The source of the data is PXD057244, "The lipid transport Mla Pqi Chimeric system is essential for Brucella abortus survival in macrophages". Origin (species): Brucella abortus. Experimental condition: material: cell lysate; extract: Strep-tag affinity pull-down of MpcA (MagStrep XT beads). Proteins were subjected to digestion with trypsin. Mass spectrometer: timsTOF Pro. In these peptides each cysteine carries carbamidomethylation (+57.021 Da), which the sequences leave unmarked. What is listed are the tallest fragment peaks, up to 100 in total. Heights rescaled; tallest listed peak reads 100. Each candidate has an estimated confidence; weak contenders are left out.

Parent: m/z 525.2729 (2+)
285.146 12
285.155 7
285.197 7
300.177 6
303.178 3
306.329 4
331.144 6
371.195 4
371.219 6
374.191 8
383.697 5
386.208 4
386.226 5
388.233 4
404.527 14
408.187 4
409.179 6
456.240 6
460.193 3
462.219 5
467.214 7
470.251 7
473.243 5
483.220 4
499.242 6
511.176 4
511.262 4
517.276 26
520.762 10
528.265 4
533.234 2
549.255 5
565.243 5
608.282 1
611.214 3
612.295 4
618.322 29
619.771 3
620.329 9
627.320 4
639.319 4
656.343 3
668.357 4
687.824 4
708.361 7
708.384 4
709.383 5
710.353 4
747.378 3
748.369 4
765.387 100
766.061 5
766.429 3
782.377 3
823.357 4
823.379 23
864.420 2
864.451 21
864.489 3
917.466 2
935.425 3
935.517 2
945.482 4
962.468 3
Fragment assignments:
| m/z | ion |
|---|---|
| 388.233 | y3 |
| 517.276 | y4 |
| 618.322 | y5 |
| 765.387 | y6 |
| 864.451 | y7 |
| 285.155 | b3 |
| 747.378 | y6-H2O |
| 748.369 | y6-NH3 |
| 374.191 | y6-H2O++ |
| 917.466 | y8-H2O |
Ranking:
- NAVFTENVR 99%
Chemical formula: C45H72N14O15
Precursor error: +1.0 ppm
Intensity explained: 43%
Bond coverage: 5 of 8
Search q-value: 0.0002
Protein: ModeA, molybdenum ABC transporter, periplasmic molybdenum-binding protein (modA, Q579Z5)
Protein positions: 158-166
Taxon: Brucella abortus
Neutral mass: 1048.531 Da